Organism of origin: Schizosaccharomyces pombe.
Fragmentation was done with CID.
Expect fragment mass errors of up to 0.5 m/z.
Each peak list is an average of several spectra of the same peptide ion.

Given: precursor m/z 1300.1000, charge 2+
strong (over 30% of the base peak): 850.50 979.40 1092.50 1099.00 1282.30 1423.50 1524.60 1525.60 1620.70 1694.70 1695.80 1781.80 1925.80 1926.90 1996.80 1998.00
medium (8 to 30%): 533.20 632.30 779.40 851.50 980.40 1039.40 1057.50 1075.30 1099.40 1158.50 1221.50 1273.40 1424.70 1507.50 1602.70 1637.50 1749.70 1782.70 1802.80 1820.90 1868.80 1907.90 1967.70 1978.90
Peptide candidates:
  DSSITVAGSSGLTDSEIEAM(ox)VADAEK (99%)
PTMs: oxidation on M20
Chemical formula: C105H175N27O47S
Matched intensity: 94%
Cleavages seen: 15 of 25
Protein's organism: Schizosaccharomyces pombe
Interpreted peaks: y5 at 533.20 | y6 at 632.30 | y7 at 779.40 | y8 at 850.50 | y8 M+1 at 851.50 | y9 at 979.40 | y9 M+1 at 980.40 | y21-H2O^2+ at 1039.40 | b12-H2O at 1057.50 | b12 or y10-NH3 at 1075.30 | y10 at 1092.50 | y22^2+ at 1099.00 | b13-H2O at 1158.50 | y11 at 1221.50 | b14-H2O at 1273.40 | y13 at 1423.50 | y13 M+1 at 1424.70 | b16 or y14-NH3 at 1507.50 | y14 at 1524.60 | y14 M+1 at 1525.60 | b17-H2O at 1602.70 | b17 at 1620.70 | y16 at 1694.70 | y16 M+1 at 1695.80 | b18 at 1749.70 | y17 at 1781.80 | y17 M+1 at 1782.70 | b19-H2O at 1802.80 | b19 at 1820.90 | y18 at 1868.80 | y19-H2O at 1907.90 | y19 at 1925.80 | y19 M+1 at 1926.90 | b20 at 1967.70 | y20-H2O at 1978.90 | y20 at 1996.80 | y20 M+1 at 1998.00